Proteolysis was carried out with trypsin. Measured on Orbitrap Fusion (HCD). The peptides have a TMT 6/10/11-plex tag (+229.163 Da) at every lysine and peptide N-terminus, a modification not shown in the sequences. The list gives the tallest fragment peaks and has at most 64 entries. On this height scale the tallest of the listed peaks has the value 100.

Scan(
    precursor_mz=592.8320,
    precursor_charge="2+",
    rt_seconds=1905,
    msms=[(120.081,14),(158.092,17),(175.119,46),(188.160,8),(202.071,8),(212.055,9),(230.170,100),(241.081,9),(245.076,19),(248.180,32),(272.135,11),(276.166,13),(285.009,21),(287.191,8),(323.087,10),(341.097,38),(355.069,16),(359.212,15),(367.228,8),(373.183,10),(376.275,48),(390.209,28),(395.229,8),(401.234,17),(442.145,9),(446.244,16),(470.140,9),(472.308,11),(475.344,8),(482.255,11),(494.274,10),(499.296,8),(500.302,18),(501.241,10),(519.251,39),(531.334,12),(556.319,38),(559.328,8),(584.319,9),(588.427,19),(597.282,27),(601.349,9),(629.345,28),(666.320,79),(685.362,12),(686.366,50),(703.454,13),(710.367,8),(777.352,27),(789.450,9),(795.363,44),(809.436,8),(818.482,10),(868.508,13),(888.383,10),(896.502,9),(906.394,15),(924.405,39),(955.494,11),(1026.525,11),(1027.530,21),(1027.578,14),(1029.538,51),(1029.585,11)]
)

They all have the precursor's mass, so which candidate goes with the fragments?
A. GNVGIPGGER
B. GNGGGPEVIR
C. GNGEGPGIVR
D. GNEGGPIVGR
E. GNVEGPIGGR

GNVEGPIGGR, listed as E. Ion types: b and y; matched: 5 for A, 3 for B, 3 for C, 3 for D and 10 for E.

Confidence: confident
Assigned peaks: [(158.092, "y1-NH3"), (175.119, "y1"), (230.170, "cleaved tag"), (272.135, "y3-NH3"), (287.191, "b1"), (401.234, "b2"), (472.308, "a3"), (499.296, "y5"), (500.302, "b3"), (556.319, "y6"), (584.319, "prec-NH3++"), (601.349, "a4"), (629.345, "b4"), (685.362, "y7"), (686.366, "b5"), (868.508, "a7"), (896.502, "b7")]